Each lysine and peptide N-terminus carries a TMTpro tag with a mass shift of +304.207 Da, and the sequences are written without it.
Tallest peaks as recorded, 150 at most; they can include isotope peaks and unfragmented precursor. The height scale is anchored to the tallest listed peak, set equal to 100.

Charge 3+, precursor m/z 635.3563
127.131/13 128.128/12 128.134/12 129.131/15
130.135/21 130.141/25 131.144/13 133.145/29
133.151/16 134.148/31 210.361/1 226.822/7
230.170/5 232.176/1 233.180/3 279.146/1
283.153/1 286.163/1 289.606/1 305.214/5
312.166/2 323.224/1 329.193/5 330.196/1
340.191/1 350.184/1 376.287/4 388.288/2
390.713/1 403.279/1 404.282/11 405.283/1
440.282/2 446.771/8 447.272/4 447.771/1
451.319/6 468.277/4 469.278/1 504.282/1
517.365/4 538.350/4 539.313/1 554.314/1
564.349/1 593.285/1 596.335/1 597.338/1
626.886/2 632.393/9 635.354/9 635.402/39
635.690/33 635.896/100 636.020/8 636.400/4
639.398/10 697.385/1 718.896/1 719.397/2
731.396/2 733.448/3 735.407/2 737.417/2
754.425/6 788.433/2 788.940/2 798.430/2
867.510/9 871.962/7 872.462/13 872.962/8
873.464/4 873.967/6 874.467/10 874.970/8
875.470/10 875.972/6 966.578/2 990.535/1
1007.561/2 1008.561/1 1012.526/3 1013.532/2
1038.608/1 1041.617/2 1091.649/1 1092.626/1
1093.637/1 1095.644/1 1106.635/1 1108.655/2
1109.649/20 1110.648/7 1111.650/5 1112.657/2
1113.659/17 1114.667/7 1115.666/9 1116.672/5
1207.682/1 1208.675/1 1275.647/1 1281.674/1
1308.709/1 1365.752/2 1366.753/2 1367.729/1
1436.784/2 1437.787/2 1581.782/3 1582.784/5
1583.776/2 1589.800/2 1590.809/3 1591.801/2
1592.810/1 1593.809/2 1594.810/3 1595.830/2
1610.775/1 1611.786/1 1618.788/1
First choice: YAGTTVDMKPGR
Estimated confidence: 0.99
Other candidates: none in contention
Theoretical neutral mass: 1903.0483 Da
Precursor error: -0.6 ppm
Cleavages seen: 8 of 11
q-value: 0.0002
From protein: Acetyl-coenzyme A synthetase (acsA, Q6MNF1)
Protein positions: 219-230
Taxon: Bdellovibrio bacteriovorus
Fragment ions: y(3) = 329.193 | y(5)^2+ = 446.771 | y(6) = 1007.561 | y(6)^2+ = 504.282 | y(7) = 1106.635 | y(8) = 1207.682 | y(10) = 1365.752 | y(11) = 1436.784 | y(11)^2+ = 718.896 | b(1) = 468.277 | b(2) = 539.313 | b(3) = 596.335 | b(4) = 697.385 | b(5) = 798.430 | b(7) = 1012.526 | b(9)^2+ = 788.433 | y(3)-17 = 312.166 | y(6)-17 = 990.535 | a(1) = 440.282 | parent^3+ = 635.354 | tag ion = 305.214 | reporter ion = 127.131 | reporter ion = 128.128 | reporter ion = 128.134 | reporter ion = 129.131 | reporter ion = 130.135 | reporter ion = 130.141 | reporter ion = 131.144 | reporter ion = 133.145 | reporter ion = 133.151 | reporter ion = 134.148 | y(3) isotope = 330.196 | y(5)^2+ isotope = 447.272 | y(5)^2+ 2nd isotope = 447.771 | b(1) isotope = 469.278 | b(3) isotope = 597.338 | y(11)^2+ isotope = 719.397 | b(9)^2+ isotope = 788.940 | y(6) isotope = 1008.561 | b(7) isotope = 1013.532 | y(10) isotope = 1366.753 | y(11) isotope = 1437.787

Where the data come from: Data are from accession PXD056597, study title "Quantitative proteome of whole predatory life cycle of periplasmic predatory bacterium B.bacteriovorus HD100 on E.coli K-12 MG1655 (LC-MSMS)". In terms of species, the sample is from Bdellovibrio bacteriovorus HD100. Conditions of this sample: strain: HD100 and K-12 MG1655; material: cell pellet; genotype: wild type; medium: Ca/HEPES buffer. The digestion used trypsin. The instrument used was Orbitrap Fusion Lumos.